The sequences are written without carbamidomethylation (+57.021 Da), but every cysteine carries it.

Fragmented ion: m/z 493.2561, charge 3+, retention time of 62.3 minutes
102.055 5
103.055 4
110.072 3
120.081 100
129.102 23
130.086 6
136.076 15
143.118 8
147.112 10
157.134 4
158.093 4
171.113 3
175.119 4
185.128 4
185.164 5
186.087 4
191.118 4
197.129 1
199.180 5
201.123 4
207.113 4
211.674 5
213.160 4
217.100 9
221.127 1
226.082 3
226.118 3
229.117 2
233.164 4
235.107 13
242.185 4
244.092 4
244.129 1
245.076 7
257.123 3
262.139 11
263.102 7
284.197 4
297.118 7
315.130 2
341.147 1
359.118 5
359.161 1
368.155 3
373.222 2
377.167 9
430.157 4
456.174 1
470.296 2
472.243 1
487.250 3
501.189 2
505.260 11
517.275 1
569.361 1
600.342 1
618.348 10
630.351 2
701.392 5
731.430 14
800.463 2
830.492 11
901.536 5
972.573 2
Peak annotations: 147.11 y1 +K; 262.14 y2 +D; 377.17 y3 +D; 505.26 y4 +K; 618.35 y5 +I; 731.43 y6 +I; 830.49 y7 +V; 901.54 y8 +A; 972.57 y9 +A; 263.10 b2 +FD; 129.10 y1-18; 130.09 y1-17; 244.13 y2-18; 600.34 y5-18; 235.11 a2; 487.25 precursor-18(3+); 143.12 internal AV-28; 158.09 internal NA-28; 171.11 internal AV; 185.16 internal VI-28; 186.09 internal NA; 213.16 internal VI; 226.08 internal EN-18; 242.19 internal IK; 244.09 internal EN; 245.08 internal DE; 257.12 internal NAA; 284.20 internal AVI; 297.12 internal ENA-18; 315.13 internal ENA; 359.12 internal DEN; 430.16 internal DENA; 470.30 internal IIKD; 472.24 internal IKDD; 102.06 imm(E); 120.08 imm(F)
Best candidate: FDENAAVIIKDDK
Confidence in the match: 99%
Not ruled out: none in contention
Modified residues: none | Elemental formula: C65H104N16O23 | Precursor mass error: +0.3 ppm | Backbone bonds with an ion: 10 of 12 | Precursor neutral mass: 1476.746 Da

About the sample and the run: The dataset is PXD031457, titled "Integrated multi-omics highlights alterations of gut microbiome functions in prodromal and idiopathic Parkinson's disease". Sample conditions: organism: human gut metagenome; material: feces. The proteins were cleaved with trypsin. Acquired on Q Exactive HF.